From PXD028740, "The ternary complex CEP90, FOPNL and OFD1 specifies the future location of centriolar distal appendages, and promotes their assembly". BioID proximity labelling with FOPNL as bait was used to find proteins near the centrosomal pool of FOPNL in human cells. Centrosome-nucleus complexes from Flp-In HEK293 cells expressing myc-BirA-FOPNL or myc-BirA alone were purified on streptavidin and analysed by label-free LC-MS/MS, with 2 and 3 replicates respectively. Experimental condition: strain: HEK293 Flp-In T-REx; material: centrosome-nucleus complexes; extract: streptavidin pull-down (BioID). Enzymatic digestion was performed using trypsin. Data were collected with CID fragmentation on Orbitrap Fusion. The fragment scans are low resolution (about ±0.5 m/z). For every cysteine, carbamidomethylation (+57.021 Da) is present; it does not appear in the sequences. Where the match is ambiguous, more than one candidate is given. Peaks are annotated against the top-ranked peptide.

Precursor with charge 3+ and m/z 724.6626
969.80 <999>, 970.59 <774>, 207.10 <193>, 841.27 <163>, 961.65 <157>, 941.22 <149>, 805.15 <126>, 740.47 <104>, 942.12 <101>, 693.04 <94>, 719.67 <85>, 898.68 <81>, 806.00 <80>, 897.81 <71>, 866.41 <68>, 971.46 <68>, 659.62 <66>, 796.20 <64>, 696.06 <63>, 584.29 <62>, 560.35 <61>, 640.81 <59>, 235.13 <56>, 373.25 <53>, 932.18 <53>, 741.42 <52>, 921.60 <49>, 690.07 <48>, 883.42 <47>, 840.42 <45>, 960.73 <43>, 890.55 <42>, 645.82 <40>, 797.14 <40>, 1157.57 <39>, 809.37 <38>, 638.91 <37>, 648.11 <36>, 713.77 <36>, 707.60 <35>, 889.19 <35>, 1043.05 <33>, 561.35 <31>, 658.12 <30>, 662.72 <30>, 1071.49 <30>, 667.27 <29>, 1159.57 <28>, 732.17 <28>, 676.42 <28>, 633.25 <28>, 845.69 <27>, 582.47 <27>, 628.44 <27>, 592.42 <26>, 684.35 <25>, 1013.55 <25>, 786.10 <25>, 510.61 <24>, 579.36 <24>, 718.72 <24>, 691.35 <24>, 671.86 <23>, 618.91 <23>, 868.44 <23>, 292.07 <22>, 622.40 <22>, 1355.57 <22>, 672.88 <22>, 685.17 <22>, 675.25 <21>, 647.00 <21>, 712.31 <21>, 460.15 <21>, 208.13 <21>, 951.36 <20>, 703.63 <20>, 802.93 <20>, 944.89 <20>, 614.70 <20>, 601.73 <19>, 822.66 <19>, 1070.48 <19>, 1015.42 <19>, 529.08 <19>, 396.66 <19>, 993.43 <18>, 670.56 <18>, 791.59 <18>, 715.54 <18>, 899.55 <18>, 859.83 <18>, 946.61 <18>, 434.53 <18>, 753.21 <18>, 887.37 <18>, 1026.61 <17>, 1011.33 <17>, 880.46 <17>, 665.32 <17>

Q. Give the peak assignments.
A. 373.25 [y3+] | 584.29 [y5+] | 712.31 [y6+] | 809.37 [y7+] | 866.41 [y8+] | 1070.48 [y10+] | 1157.57 [y11+] | 579.36 [y11++] | 740.47 [y14++] | 805.15 [y15++] | 840.42 [y16++] | 941.22 [y18++] | 969.80 [y19++] | 1043.05 [y20++] | 235.13 [b2+] | 292.07 [b3+] | 1015.42 [b10+] | 1159.57 [b12+] | 675.25 [b7-H2O+] | 207.10 [a2+]

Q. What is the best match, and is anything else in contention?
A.
- SFGSNAEGQHSGFGPQPNPEK, 0.99